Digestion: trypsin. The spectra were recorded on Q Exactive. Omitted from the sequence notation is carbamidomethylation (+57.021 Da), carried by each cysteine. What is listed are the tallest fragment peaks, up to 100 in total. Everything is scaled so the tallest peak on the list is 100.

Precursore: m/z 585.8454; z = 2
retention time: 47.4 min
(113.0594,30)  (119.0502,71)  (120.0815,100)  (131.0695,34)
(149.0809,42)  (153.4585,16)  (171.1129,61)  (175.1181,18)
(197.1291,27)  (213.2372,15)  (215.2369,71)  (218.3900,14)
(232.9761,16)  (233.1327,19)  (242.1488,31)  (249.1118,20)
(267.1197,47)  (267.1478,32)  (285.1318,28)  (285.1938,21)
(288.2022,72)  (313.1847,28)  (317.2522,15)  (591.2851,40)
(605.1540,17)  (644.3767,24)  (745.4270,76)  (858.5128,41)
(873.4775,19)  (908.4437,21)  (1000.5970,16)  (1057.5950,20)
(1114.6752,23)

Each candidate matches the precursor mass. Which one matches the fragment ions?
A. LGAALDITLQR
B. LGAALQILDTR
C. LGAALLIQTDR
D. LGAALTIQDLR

LGAALTIQDLR, labeled D. Tally of matched b and y ions: 8 for A, 8 for B, 8 for C and 10 for D.

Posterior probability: 99%
Peak labels:
* 171.1129 = b2
* 175.1181 = y1
* 242.1488 = b3
* 285.1938 = a4
* 288.2022 = y2
* 313.1847 = b4
* 644.3767 = y5
* 745.4270 = y6
* 858.5128 = y7
* 1000.5970 = y9
* 1057.5950 = y10